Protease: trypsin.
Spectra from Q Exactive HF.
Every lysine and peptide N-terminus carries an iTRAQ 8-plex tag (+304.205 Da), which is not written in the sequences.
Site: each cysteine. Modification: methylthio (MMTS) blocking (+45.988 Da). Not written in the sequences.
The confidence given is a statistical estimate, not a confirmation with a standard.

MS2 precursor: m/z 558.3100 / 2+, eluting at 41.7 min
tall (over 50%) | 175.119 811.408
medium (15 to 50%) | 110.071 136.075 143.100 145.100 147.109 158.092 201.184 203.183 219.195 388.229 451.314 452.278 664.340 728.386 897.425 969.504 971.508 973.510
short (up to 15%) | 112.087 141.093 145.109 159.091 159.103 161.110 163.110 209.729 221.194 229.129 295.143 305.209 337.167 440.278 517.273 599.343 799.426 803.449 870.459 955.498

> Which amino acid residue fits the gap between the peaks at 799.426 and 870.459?
With a residue mass of 71.037, alanine (A) matches the gap of 71.033.

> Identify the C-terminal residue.
The residue is arginine (R).

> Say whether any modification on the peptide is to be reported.
No modification to report.

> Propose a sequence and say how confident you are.
1) FFEAAAR, probability 0.99

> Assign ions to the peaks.
| m/z | ion |
|---|---|
| 112.09 | immonium R-NH3 |
| 158.09 | y1-NH3 |
| 175.12 | y1 |
| 229.13 | y2-NH3 |
| 388.23 | y4 |
| 452.28 | b1 |
| 517.27 | y5 |
| 599.34 | b2 |
| 664.34 | y6 |
| 728.39 | b3 |
| 799.43 | b4 |
| 870.46 | b5 |

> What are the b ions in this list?
b1, b2, b3, b4 and b5.

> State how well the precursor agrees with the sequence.
Taking 558.3112 as the calculated m/z, the error equals -2.1 ppm.